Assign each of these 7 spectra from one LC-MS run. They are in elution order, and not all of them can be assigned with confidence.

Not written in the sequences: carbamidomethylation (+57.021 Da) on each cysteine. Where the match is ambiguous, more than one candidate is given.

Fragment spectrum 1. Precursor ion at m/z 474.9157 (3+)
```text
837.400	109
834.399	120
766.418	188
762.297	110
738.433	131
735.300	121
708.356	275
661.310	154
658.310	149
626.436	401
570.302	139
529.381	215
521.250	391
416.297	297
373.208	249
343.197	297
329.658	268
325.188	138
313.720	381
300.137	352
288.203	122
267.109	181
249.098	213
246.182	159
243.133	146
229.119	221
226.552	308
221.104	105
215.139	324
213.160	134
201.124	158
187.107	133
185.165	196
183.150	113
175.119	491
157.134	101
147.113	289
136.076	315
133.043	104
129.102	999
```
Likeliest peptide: EHANETDPLKIR
Match confidence: 99%
Lower-ranked matches: nothing close
Share of listed intensity explained: 26%; Protein match: Glycoside hydrolase (Ferpe_1204, H9UCP9); Protein positions: 437-448
Interpreted peaks:
- 175.119: y1
- 249.098: b2-H2O
- 267.109: b2
- 288.203: y2
- 313.720: y5++
- 416.297: y3
- 529.381: y4
- 570.302: y10-NH3++
- 626.436: y5

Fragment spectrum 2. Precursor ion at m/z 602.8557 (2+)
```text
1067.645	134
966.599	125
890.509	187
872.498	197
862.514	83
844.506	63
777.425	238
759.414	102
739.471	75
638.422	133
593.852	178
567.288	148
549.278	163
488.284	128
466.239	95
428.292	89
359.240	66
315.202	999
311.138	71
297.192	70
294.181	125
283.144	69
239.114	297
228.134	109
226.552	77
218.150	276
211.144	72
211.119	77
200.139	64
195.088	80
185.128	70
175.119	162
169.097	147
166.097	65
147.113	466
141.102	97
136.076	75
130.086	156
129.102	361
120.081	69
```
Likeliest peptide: HTNITPLLPAK
Match confidence: 99%
Lower-ranked matches: nothing close
Share of listed intensity explained: 81%; Protein match: Periplasmic protein (DUF2233) (Ferpe_0083, H9U9Q2); Protein positions: 236-246
Interpreted peaks:
- 129.102: y1-H2O
- 130.086: y1-NH3
- 141.102: internal-PA-CO
- 147.113: y1
- 169.097: internal-PA
- 200.139: y2-H2O
- 211.119: a2
- 211.144: internal-PL
- 218.150: y2
- 228.134: internal-NI
- 239.114: b2
- 297.192: y3-H2O
- 315.202: y3
- 466.239: b4
- 549.278: b5-H2O
- 567.288: b5
- 593.852: precursor-H2O++
- 638.422: y6
- 739.471: y7
- 759.414: b7-H2O
- 777.425: b7
- 862.514: a8
- 872.498: b8-H2O
- 890.509: b8
- 966.599: y9
- 1067.645: y10

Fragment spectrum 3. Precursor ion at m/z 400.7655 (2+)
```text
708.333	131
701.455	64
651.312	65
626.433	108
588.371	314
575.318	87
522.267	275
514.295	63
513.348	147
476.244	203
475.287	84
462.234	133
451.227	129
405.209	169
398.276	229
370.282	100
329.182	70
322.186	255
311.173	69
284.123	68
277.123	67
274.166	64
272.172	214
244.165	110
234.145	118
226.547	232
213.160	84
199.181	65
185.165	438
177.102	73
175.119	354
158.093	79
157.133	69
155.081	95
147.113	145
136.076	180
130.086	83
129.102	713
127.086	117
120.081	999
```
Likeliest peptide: VILTNLK
Match confidence: 95%
Lower-ranked matches: nothing close
Share of listed intensity explained: 27%; Protein match: Cytidine deaminase (Ferpe_1129, H9UCI7); Protein positions: 101-107
Interpreted peaks:
- 129.102: y1-H2O
- 130.086: y1-NH3
- 147.113: y1
- 185.165: a2
- 213.160: b2
- 475.287: y4
- 588.371: y5
- 701.455: y6
Probably mixed in: KLGVPGEAEFR [z=3] - y1 175.119, y2 322.186, b4 398.276, y3 451.227, y4 522.267, y5 651.312, y6 708.333

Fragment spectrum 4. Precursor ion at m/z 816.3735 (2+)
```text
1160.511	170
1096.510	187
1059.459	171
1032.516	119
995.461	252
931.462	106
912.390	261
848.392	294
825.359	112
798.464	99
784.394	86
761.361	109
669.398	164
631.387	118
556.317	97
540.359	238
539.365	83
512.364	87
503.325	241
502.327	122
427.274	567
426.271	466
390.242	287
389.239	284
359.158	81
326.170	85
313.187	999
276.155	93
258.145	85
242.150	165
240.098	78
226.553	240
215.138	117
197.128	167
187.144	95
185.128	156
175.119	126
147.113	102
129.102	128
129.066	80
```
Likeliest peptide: ITEQTFSAM[+15.9949]M[+15.9949]DAVR
Match confidence: 90%
Lower-ranked matches: nothing close
Share of listed intensity explained: 29%; Protein match: Oligoendopeptidase, pepF/M3 family (Ferpe_1906, H9UEL2); Protein positions: 253-266
Interpreted peaks:
- 175.119: y1
- 187.144: a2
- 197.128: b2-H2O
- 215.138: b2
- 326.170: b3-H2O
- 761.361: y7-CH4SO
- 825.359: y7
- 848.392: y8-CH4SO
- 912.390: y8
- 995.461: y9-CH4SO
- 1059.459: y9
- 1096.510: y10-CH4SO
- 1160.511: y10

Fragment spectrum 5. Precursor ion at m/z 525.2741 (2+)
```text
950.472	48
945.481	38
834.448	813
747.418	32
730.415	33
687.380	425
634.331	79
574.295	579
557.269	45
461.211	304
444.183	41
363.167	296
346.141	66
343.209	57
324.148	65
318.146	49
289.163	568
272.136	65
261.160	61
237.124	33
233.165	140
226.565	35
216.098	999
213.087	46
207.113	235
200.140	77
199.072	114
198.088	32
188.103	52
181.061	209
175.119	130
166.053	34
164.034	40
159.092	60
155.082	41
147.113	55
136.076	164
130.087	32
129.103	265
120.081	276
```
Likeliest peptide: SQFILGDNR
Match confidence: 99%
Lower-ranked matches: nothing close
Share of listed intensity explained: 75%; Protein match: Iron-only hydrogenase maturation protein HydG (Ferpe_0289, H9UA87); Protein positions: 359-367
Interpreted peaks:
- 120.081: imm. F
- 175.119: y1
- 188.103: a2
- 198.088: b2-H2O
- 199.072: b2-NH3
- 216.098: b2
- 233.165: internal-FI-CO
- 261.160: internal-FI
- 272.136: y2-NH3
- 289.163: y2
- 346.141: b3-NH3
- 363.167: b3
- 444.183: y4-NH3
- 461.211: y4
- 557.269: y5-NH3
- 574.295: y5
- 687.380: y6
- 834.448: y7
- 945.481: y8-NH3

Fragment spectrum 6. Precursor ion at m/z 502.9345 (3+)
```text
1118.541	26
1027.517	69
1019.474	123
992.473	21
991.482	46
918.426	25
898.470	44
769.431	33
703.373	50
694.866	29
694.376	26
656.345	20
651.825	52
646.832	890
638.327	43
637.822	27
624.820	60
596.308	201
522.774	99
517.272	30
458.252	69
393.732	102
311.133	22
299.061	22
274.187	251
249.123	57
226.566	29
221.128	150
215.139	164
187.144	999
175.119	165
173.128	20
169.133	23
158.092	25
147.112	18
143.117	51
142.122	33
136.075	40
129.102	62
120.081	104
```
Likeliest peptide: TLTFEELRNEVR
Match confidence: 99%
Lower-ranked matches: nothing close
Share of listed intensity explained: 83%; Protein match: Iron-only hydrogenase maturation protein HydG (Ferpe_0289, H9UA87); Protein positions: 116-127
Interpreted peaks:
- 120.081: imm. F
- 158.092: y1-NH3
- 175.119: y1
- 187.144: a2
- 215.139: b2
- 221.128: internal-TF-CO
- 249.123: internal-TF
- 274.187: y2
- 393.732: y6++
- 458.252: y7++
- 517.272: y4
- 522.774: y8++
- 596.308: y9++
- 637.822: y10-H2O++
- 646.832: y10++
- 656.345: y5-NH3
- 694.866: y11-NH3++
- 703.373: y11++
- 769.431: y6-NH3
- 898.470: y7-NH3
- 1027.517: y8-NH3

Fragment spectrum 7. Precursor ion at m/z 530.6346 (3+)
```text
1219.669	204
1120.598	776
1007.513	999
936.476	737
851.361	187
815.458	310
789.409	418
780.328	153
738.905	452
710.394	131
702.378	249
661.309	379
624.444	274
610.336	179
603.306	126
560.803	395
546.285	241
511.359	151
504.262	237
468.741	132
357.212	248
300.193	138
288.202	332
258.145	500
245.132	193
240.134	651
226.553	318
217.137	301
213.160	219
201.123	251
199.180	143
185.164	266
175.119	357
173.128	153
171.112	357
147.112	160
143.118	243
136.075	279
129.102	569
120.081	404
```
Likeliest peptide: IGSLVLAFKDEEIR
Match confidence: 50%
Lower-ranked matches: IGSLVLAFKDEELR (50%)
Interpreted peaks (best match):
- 120.081: imm. F
- 143.118: a2
- 171.112: b2
- 173.128: internal-SL-CO
- 175.119: y1
- 185.164: internal-LV-CO
- 201.123: internal-SL
- 213.160: internal-LV
- 240.134: b3-H2O
- 258.145: b3
- 288.202: y2
- 300.193: internal-SLV
- 357.212: internal-GSLV
- 468.741: y7++
- 504.262: y8++
- 546.285: y4
- 560.803: y9++
- 610.336: y10++
- 661.309: y5
- 710.394: y12++
- 738.905: y13++
- 789.409: y6
- 936.476: y7
- 1007.513: y8
- 1120.598: y9
- 1219.669: y10

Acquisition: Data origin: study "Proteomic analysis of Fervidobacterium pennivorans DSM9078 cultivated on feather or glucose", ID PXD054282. Sample origin: Fervidobacterium pennivorans DSM 9078. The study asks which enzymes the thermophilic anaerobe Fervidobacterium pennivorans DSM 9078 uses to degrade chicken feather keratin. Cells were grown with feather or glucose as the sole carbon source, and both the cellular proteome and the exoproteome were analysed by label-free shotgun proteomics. The digesting enzyme was trypsin. What were the spectra measured on? Orbitrap Exploris 480.